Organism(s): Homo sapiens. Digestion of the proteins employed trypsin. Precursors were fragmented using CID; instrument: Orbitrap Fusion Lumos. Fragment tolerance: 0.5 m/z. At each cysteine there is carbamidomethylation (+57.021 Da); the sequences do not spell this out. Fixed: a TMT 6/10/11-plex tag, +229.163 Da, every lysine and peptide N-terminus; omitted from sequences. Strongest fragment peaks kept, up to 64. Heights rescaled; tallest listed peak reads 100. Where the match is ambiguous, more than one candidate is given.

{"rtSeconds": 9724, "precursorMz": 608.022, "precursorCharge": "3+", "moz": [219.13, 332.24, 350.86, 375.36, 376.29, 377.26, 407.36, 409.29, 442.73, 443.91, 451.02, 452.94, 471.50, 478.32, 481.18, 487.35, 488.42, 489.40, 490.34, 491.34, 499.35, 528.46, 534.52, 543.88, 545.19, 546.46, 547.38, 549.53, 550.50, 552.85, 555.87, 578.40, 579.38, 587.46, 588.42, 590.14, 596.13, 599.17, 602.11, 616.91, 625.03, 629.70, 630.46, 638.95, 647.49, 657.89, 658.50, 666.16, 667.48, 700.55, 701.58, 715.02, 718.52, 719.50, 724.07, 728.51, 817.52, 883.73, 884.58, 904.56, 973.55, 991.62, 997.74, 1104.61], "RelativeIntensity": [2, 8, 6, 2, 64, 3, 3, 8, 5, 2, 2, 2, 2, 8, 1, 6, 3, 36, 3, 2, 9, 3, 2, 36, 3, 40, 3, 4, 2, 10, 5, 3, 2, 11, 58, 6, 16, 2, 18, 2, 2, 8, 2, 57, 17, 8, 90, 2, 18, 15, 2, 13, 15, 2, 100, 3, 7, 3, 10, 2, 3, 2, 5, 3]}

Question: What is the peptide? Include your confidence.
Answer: CGSALVSSLATGLK [99%]

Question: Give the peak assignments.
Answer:
mz,ion
376.29,y1
377.26,y1 isotope
409.29,b6²⁺
487.35,b8-H2O²⁺
489.40,y2
490.34,y2 isotope
528.46,y3-H2O
543.88,b9-H2O²⁺ or y9-H2O²⁺
546.46,y3
547.38,y3 isotope
552.85,y9²⁺ or b9²⁺
588.42,b10²⁺
602.11,precursor-H2O³⁺
638.95,b11²⁺
647.49,y4
658.50,b12-H2O²⁺
667.48,b12²⁺
700.55,y5-H2O
715.02,b13-H2O²⁺
718.52,y5
719.50,y5 isotope
724.07,b13²⁺
817.52,b6
904.56,b7
973.55,b8-H2O
991.62,b8
1104.61,b9

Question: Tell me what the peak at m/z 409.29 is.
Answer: The identity of the m/z 409.29 peak is b6²⁺: the first 6 residues (CGSALV), charge 2+.